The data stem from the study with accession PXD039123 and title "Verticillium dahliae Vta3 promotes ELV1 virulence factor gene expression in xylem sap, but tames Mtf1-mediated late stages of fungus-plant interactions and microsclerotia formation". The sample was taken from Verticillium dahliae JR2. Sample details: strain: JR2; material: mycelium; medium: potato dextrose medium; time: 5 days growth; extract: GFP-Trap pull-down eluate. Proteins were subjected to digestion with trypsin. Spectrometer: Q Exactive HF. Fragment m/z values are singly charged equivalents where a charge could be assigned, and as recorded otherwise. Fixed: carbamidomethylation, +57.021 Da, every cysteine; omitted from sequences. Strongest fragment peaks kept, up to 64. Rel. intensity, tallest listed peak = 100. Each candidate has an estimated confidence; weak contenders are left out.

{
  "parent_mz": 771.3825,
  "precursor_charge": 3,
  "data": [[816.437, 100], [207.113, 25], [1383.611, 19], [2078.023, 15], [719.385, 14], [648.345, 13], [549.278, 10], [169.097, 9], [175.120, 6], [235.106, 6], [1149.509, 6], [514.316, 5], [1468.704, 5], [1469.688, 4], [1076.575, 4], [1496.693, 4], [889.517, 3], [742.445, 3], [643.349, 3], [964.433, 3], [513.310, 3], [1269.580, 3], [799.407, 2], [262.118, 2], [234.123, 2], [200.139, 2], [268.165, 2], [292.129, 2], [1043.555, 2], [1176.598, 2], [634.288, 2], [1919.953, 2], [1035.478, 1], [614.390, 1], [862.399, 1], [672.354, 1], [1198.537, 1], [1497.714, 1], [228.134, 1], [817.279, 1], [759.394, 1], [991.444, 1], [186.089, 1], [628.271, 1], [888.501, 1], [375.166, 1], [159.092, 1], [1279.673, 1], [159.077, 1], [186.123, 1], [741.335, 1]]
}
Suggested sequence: AYGTEEVRYEANIPAVSTWR, probability 99%
Elemental formula: C103H154N28O33 | Error: +1.0 ppm | Share of listed intensity explained: 81% | Bond coverage: 11 of 19 | Protein: fructose-2,6-bisphosphate 2-phosphatase (BJF96_g1265, A0A2J8EHX3) | Location: 408-427 | Species: Verticillium dahliae | Neutral mass: 2311.126 Da | Residues the ladder does not order: A1-Y2, E5-E10, S17-W19
Fragment ions:
175.120: y1
549.278: y4
648.345: y5
719.385: y6
816.437: y7
1043.555: y9
1919.953: y16
2078.023: y18
235.106: b2
292.129: b3
1198.537: b10
1269.580: b11
1383.611: b12
1496.693: b13
799.407: y7-NH3
375.166: b4-H2O
207.113: a2
1468.704: a13
159.077: int GT
169.097: int PA
186.089: int AN
200.139: int NI-CO
228.134: int NI
268.165: int PAV
159.092: imm(W)